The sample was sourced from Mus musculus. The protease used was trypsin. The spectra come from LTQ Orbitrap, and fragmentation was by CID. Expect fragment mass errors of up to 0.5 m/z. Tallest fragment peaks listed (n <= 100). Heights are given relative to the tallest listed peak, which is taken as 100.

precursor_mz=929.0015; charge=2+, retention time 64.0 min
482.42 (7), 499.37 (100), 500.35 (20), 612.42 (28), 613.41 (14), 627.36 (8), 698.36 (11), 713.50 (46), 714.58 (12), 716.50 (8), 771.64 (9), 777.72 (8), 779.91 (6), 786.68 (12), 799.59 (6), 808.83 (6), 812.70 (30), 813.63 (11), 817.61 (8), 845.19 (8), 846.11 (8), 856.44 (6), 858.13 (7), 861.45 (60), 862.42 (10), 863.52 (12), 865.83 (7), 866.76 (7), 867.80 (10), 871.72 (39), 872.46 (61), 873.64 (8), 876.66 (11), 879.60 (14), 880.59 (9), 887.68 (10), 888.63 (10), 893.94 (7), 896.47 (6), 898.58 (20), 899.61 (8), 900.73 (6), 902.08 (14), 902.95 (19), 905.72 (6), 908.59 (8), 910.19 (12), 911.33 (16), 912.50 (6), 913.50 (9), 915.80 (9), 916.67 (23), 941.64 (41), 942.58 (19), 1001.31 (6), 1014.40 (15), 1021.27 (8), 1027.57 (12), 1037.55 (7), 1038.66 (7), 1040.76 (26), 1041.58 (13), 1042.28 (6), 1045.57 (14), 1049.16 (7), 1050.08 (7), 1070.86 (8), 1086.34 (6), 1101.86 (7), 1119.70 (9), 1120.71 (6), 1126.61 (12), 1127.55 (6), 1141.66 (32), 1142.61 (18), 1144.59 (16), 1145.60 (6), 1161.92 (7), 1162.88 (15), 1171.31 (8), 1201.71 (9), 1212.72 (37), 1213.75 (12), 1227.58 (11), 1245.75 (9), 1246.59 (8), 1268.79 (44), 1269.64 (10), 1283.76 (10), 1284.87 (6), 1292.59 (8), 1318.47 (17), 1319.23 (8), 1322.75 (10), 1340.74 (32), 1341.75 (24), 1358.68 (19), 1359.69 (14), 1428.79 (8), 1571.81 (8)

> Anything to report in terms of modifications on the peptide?
The answer is no.

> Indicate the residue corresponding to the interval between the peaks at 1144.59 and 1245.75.
The residue mass of threonine (T) is 101.05, which matches the gap of 101.16.

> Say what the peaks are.
499.37 y4
612.42 y5 +L
713.50 y6 +T
812.70 y7 +V
941.64 y8 +E
1040.76 y9 +V
1141.66 y10 +T
1212.72 y11 +A
1283.76 y12 +A
1340.74 y13 +G
1571.81 y16 +SGS
786.68 y16++
716.50 b8
1045.57 b11 +TVE
1144.59 b12 +V
1245.75 b13 +T
1358.68 b14 +L
482.42 y4-NH3
1322.75 y13-H2O
627.36 b7-H2O
698.36 b8-H2O
898.58 b10-H2O
1027.57 b11-H2O
1126.61 b12-H2O
1227.58 b13-H2O
500.35 y4 M+1
613.41 y5 M+1
813.63 y7 M+1
899.61 b10-H2O M+1
942.58 y8 M+1
1041.58 y9 M+1
1127.55 b12-H2O M+1
1142.61 y10 M+1
1145.60 b12 M+1
1213.75 y11 M+1
1246.59 b13 M+1
1284.87 y12 M+1
1341.75 y13 M+1
1359.69 b14 M+1

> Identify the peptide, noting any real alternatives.
WVSGSGAATVEVTLPNLR, probability 99%